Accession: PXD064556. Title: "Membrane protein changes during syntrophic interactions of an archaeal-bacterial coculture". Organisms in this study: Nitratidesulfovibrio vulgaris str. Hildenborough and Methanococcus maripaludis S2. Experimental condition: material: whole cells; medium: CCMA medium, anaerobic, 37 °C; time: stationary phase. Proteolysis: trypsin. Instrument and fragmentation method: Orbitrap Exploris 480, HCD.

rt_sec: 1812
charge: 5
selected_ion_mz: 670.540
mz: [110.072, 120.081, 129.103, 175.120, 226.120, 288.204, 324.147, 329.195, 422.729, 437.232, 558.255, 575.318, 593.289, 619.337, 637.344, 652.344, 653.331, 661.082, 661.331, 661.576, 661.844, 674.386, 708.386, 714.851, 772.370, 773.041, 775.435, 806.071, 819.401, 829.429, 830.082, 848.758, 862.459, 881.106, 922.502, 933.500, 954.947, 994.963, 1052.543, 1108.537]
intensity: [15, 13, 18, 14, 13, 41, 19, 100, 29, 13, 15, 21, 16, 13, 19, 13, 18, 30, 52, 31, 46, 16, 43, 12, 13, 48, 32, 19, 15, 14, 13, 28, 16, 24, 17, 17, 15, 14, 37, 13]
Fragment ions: 175.120 [y1], 329.195 [y3], 422.729 [y7^2], 593.289 [y10^2], 714.851 [y13^2], 772.370 [y14^2], 954.947 [y17^2], 773.041 [y21^3], 806.071 [y22^3], 848.758 [y24^3], 881.106 [y25^3], 324.147 [b2], 437.232 [b3], 637.344 [b5], 708.386 [b6], 862.459 [b8], 933.500 [b9], 619.337 [b5-18], 226.120 [internal APG], 110.072 [Imm-H]
Possible peptides:
1) WHITVAPGAVSAIHHEVDATAPEDMRLDPGR - high, 98%
Modified residues: none | Chemical formula: C146H226N44O45S | Monoisotopic mass: 3347.6469 Da | Backbone bonds with an ion: 15 of 30 | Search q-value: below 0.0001 | Source protein: DUF4139 domain-containing protein (DVU_0631, Q72EE7) | Position in protein: 491-521 | Protein's organism: Nitratidesulfovibrio vulgaris | Measured neutral mass: 3347.664 Da | Order not shown by the fragments: W1-H2, T4-V5, S11-H14, H15-V17, A19-A21, P22-D24, M25-D28, P29-G30
Likely interfering peptide: FGTNFTVSIEAR (2+), giving 575.318 [y5], 674.386 [y6], 775.435 [y7], 922.502 [y8]